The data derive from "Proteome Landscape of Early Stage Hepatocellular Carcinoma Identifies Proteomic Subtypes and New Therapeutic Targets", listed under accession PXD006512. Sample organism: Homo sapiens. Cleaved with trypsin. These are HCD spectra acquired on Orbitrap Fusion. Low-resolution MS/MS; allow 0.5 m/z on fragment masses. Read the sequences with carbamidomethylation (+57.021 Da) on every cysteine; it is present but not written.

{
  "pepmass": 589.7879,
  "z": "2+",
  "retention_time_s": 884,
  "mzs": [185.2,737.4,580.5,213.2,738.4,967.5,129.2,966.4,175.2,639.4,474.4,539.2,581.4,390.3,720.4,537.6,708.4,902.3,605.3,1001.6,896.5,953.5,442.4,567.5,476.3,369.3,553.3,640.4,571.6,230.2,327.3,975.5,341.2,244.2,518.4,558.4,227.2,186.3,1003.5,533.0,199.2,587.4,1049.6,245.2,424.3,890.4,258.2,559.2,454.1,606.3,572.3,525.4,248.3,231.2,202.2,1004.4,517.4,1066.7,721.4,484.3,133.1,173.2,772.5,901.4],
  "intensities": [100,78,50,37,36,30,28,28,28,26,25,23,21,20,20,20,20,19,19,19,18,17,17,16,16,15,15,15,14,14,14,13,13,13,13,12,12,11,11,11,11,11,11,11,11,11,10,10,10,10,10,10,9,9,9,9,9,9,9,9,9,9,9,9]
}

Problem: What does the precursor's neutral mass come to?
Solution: Evaluating 2 × (m/z − 1.00728) gives 1177.561 Da.

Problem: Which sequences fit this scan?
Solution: {"VINDPSYKEN": "99%"}

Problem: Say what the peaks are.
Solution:
y1: 133.1
a2: 185.2
b2: 213.2
b3: 327.3
y6++: 369.3
y3: 390.3
b4-H2O: 424.3
b4: 442.4
y4: 553.3
parent-H2O++: 580.5
y6-NH3: 720.4
y6-NH3 isotope: 721.4
y6: 737.4
y6 isotope: 738.4
y8: 966.4

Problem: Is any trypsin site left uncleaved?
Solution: The peptide has 1, after K8.